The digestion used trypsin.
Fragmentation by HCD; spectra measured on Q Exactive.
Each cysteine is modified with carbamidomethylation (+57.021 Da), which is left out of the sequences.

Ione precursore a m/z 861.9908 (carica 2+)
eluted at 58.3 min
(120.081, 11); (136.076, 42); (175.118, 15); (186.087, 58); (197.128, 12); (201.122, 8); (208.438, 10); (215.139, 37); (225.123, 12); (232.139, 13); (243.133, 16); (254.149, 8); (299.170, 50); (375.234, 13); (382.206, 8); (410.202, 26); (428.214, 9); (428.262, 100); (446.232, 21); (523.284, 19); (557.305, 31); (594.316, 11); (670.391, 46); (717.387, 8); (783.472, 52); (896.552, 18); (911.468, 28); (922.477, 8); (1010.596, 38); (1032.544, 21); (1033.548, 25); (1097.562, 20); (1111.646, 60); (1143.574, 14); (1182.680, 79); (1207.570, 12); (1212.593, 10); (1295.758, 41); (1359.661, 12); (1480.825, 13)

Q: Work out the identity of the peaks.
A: y4 (428.262), y11 (1182.680), y10 (1111.646), GQ internal (186.087), y7 (783.472), IGQ internal (299.170), y6 (670.391), y12 (1295.758), y9 (1010.596), a2 (215.139), y5 (557.305), b4-H2O (410.202), b5-H2O (523.284), y8 (896.552), b2 (243.133), y1 (175.118), y14 (1480.825), y2 (232.139), b2-H2O (225.123), PV internal (197.128), b6-H2O (594.316), b4 (428.214), PVG internal (254.149)

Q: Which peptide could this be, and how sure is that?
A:
#1 EIGQLATNIILEPVGR | 99%

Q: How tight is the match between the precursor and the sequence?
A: The calculated m/z comes out at 861.9911, for an error of -0.3 ppm.

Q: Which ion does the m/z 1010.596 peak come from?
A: The peak at m/z 1010.596 is assigned to y9, which represents the last 9 residues (NIILEPVGR), charge 1+.